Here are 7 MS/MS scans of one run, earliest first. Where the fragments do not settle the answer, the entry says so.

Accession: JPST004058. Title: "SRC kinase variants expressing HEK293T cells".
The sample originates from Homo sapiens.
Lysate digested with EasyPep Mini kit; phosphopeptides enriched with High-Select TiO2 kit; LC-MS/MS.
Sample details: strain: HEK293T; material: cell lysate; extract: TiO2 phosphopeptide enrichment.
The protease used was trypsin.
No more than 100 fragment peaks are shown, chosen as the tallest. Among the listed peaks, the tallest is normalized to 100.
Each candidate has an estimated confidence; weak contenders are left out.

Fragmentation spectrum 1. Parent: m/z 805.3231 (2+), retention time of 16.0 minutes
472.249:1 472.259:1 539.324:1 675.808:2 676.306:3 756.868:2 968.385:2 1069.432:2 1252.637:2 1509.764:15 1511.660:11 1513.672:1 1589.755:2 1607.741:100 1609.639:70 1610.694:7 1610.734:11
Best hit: KYESDEDS[+79.9663]LGSSGR
ID confidence: 15%
Other contenders: KYESDEDSLGSS[+79.9663]GR 15%; KYESDEDSLGS[+79.9663]SGR 15%; KYES[+79.9663]DEDSLGSSGR 10%
Annotated peaks for the leading candidate:
* 1609.639 = p

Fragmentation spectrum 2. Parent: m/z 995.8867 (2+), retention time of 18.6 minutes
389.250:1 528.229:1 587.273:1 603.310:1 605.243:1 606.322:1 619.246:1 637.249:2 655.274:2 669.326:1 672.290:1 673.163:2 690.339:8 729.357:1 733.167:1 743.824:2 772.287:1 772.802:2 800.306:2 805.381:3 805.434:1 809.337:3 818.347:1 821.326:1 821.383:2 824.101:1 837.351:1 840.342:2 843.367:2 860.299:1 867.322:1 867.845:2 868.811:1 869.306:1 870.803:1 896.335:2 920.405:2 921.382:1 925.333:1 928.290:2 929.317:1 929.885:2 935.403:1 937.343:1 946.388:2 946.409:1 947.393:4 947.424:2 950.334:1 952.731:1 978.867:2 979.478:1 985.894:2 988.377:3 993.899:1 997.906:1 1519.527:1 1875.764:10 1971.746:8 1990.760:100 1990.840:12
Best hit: QEPTSESS[+79.9663]MEDSPTTER
ID confidence: 45%
Other contenders: QEPTSES[+79.9663]SMEDSPTTER 35%
Annotated peaks for the leading candidate:
* 1990.760 = p
* 690.339 = y6
* 805.381 = y7
* 818.347 = y15-H3PO4++
* 603.310 = y5
* 867.322 = y15++
* 672.290 = b6

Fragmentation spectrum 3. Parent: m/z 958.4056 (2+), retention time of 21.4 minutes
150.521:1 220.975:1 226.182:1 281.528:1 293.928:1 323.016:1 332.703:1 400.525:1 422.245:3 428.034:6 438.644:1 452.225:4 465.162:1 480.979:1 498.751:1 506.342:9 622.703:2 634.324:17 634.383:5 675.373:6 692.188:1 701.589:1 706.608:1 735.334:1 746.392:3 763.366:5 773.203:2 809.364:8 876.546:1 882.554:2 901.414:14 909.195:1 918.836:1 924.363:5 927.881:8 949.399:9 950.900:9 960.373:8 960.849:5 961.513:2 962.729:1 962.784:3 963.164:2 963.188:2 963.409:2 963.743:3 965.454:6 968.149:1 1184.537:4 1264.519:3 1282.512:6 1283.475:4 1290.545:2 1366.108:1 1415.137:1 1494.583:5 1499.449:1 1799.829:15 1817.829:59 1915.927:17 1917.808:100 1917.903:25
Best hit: HSLNSSSAS[+79.9663]TTEPDFQK
ID confidence: 40%
Other contenders: HSLNSSS[+79.9663]ASTTEPDFQK 30%; HSLNSS[+79.9663]SASTTEPDFQK 5%; HSLNS[+79.9663]SSASTTEPDFQK 5%
Annotated peaks for the leading candidate:
* 634.324 = y5
* 949.399 = p-H2O++
* 1282.512 = b12
* 965.454 = y8
* 763.366 = y6
* 1494.583 = b14
* 1184.537 = b12-H3PO4
* 452.225 = b4
* 422.245 = y3
* 1290.545 = y11

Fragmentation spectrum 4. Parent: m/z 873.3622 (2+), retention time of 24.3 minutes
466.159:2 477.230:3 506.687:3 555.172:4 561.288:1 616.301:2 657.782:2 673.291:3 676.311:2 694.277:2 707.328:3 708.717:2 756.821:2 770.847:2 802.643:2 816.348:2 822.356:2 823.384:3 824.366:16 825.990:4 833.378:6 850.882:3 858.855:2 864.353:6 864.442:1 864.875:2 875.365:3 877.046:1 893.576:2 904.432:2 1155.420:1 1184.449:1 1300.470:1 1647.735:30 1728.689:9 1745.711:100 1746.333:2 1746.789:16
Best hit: DTSQS[+79.9663]DKDLDDALDK
ID confidence: 70%
Other contenders: DTS[+79.9663]QSDKDLDDALDK 15%; DT[+79.9663]SQSDKDLDDALDK 5%
Annotated peaks for the leading candidate:
* 1745.711 = p
* 824.366 = p-H3PO4++
* 864.353 = p-H2O++
* 904.432 = y8
* 657.782 = y11++
* 676.311 = y6
* 756.821 = y13-NH3++
* 1300.470 = b11
* 561.288 = y5

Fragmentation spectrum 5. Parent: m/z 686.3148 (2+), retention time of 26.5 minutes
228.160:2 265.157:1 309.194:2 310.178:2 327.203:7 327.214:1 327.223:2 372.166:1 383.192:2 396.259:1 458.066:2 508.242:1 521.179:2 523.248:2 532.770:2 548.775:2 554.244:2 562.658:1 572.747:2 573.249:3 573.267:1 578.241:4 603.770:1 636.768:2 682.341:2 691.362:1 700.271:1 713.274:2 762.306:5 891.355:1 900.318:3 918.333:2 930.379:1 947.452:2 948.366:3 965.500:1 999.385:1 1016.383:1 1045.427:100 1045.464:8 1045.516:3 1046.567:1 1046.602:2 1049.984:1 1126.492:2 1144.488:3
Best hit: NLVPGESVY[+79.9663]GEK
ID confidence: 55%
Other contenders: NLVPGES[+79.9663]VYGEK 35%
Annotated peaks for the leading candidate:
* 1045.427 = y9
* 327.203 = b3
* 762.306 = y6
* 948.366 = y8
* 1144.488 = y10
* 383.192 = int VPGE
* 309.194 = b3-H2O
* 572.747 = y10++
* 310.178 = b3-NH3
* 1126.492 = y10-H2O
* 891.355 = y7

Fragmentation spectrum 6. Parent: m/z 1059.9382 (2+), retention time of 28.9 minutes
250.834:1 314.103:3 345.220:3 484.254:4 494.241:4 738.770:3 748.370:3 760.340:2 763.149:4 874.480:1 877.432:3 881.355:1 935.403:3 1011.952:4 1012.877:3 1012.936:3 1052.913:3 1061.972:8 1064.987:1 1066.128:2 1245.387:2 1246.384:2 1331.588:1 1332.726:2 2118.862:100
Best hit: SYSRQS[+79.9663]SS[+79.9663]SDTDLSLTPK
ID confidence: 5%
Other contenders: SYSRQS[+79.9663]S[+79.9663]SSDTDLSLTPK 5%; SYSRQSS[+79.9663]S[+79.9663]SDTDLSLTPK 5%; SYSRQS[+79.9663]SSS[+79.9663]DTDLSLTPK 5%
Annotated peaks for the leading candidate:
* 2118.862 = p
* 494.241 = b4
* 345.220 = y3
* 1246.384 = b10 iso1
* 1245.387 = b10
* 874.480 = y8

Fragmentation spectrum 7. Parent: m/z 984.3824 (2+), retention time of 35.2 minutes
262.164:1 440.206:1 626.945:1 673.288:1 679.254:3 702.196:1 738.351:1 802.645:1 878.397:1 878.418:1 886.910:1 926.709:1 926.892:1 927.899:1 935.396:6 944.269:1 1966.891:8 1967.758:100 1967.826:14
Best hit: HS[+79.9663]GGFLSS[+79.9663]PADFSQENK
ID confidence: 30%
Other contenders: HS[+79.9663]GGFLSSPADFS[+79.9663]QENK 15%; HS[+79.9663]GGFLS[+79.9663]SPADFSQENK 10%
Annotated peaks for the leading candidate:
* 1967.758 = p
* 935.396 = p-H3PO4++
* 679.254 = b6